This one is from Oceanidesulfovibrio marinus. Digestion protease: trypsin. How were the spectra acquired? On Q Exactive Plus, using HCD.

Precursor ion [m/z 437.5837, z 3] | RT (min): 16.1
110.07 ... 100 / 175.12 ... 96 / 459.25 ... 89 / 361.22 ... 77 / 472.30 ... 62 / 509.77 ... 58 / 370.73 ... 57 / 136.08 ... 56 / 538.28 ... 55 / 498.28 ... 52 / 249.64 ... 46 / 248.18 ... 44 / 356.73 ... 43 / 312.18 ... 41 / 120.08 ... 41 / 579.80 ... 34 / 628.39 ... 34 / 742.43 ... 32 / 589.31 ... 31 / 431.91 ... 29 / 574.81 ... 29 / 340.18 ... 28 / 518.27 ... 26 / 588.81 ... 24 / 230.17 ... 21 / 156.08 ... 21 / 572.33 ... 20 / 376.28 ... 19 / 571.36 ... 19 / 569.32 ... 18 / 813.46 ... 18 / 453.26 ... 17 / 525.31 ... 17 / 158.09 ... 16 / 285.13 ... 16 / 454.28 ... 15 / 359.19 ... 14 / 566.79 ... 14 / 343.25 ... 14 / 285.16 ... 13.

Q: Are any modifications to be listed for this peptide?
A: Yes, it has a TMT 6/10/11-plex tag on the N-terminus.

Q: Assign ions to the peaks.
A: 175.12 (y1 +R), 361.22 (y3 +SV), 498.28 (y4 +H), 249.64 (y4 2+), 569.32 (y5 +A), 285.16 (y5 2+), 343.25 (b1 +(tmt)-L), 472.30 (b2 +E), 571.36 (b3 +V), 628.39 (b4 +G), 742.43 (b5 +N), 813.46 (b6 +A), 158.09 (y1-NH3), 431.91 (prec-NH3 3+), 110.07 (H immonium), 230.17 (whole tag)

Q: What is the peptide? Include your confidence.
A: (tmt)-LEVGNAHSVR
Confidence: 99%